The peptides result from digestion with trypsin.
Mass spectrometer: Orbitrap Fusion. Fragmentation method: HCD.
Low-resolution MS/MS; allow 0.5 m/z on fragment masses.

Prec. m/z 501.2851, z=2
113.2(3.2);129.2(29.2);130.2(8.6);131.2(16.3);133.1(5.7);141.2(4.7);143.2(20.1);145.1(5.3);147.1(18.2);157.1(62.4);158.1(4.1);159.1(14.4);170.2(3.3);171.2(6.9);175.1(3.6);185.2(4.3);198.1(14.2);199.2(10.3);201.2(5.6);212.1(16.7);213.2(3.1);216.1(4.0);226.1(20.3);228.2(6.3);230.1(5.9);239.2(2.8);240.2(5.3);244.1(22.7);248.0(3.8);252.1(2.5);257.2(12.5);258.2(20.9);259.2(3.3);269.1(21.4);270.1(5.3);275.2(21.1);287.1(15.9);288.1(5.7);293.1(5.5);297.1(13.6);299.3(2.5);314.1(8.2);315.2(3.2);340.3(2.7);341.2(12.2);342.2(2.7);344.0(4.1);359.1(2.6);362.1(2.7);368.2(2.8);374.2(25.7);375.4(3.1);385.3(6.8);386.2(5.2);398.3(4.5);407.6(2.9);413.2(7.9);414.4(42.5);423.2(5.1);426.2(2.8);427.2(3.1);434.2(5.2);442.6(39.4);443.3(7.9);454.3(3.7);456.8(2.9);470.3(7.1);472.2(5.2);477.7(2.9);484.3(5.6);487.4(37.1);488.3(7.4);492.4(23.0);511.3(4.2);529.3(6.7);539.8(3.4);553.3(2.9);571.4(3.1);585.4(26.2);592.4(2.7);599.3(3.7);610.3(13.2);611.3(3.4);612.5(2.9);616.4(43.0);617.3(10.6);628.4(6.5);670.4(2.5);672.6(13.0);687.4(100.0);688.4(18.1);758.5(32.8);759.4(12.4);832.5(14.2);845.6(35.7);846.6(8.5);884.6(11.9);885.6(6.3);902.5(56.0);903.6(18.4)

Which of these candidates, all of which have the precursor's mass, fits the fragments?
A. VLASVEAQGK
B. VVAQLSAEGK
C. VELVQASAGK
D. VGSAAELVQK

D. b and y ion matches: 6 for A, 6 for B, 5 for C and 16 for D.

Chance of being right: 99%
Interpreted peaks:
  147.1 y1+
  157.1 b2+
  216.1 a3+
  226.1 b3-H2O+
  244.1 b3+
  257.2 y2-H2O+
  258.2 y2-NH3+
  275.2 y2+
  297.1 b4-H2O+
  315.2 b4+
  368.2 b5-H2O+
  374.2 y3+
  375.4 y3+ 13C
  386.2 b5+
  414.4 y8-H2O++
  487.4 y4+
  488.3 y4+ 13C
  492.4 precursor-H2O++
  599.3 y5-NH3+
  610.3 b7-H2O+
  611.3 b7-H2O+ 13C
  616.4 y5+
  617.3 y5+ 13C
  628.4 b7+
  670.4 y6-NH3+
  687.4 y6+
  688.4 y6+ 13C
  758.5 y7+
  759.4 y7+ 13C
  845.6 y8+
  846.6 y8+ 13C
  902.5 y9+
  903.6 y9+ 13C